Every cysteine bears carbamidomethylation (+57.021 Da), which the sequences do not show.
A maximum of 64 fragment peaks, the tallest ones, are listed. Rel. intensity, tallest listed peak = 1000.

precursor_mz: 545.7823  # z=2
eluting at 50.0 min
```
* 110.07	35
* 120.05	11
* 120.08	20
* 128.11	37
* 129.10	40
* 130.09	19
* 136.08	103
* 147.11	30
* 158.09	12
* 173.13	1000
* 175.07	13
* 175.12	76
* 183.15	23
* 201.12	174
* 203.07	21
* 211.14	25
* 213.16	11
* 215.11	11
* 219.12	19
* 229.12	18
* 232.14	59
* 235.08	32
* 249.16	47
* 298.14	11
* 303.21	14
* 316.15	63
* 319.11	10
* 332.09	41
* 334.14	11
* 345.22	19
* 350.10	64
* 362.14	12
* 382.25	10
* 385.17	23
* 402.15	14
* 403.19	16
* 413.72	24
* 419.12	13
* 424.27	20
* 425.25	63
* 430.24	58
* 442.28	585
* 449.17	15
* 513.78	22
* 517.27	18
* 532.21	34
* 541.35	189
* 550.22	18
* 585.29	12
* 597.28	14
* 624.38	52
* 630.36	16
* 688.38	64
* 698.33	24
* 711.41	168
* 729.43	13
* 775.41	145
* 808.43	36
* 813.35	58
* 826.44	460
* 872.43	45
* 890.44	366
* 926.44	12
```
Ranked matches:
- SIDSM[Oxidation]VPIGR [very high]
Chemical formula: C45H79N13O16S
Calculated mass: 1089.5488 Da
Error: +1.1 ppm
Explained intensity: 85%
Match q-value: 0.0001
Observed mass: 1089.550 Da
Residues the ladder does not order: S1-I2
Explained peaks: [(173.13, "a2"), (442.28, "y4"), (826.44, "y8-CH4SO"), (890.44, "y8"), (541.35, "y5"), (201.12, "b2"), (711.41, "y7-CH4SO"), (775.41, "y7"), (175.12, "y1"), (350.10, "int DSM[Oxidation]"), (688.38, "y6"), (425.25, "y4-NH3"), (316.15, "b3"), (232.14, "y2"), (624.38, "y6-CH4SO"), (872.43, "y8-H2O"), (332.09, "int DSM[Oxidation]-H2O"), (532.21, "b5-H2O"), (235.08, "int SM[Oxidation]"), (211.14, "int PI"), (183.15, "int PI-CO"), (385.17, "b4-H2O"), (513.78, "prec-CH4SO^2"), (203.07, "int DS"), (424.27, "y4-H2O"), (345.22, "y3"), (229.12, "int ID"), (550.22, "b5"), (403.19, "b4"), (449.17, "int DSM[Oxidation]V"), (175.07, "int DS-CO"), (585.29, "b6-CH4SO"), (158.09, "y1-NH3"), (215.11, "y2-NH3"), (298.14, "b3-H2O"), (334.14, "int SM[Oxidation]V")]

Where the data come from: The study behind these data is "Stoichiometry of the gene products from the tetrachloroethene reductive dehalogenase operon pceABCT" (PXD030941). Organism(s): Dehalobacter restrictus. Protein cleavage by trypsin. The fragmentation method was HCD, and the measurements were made on Orbitrap Exploris 480.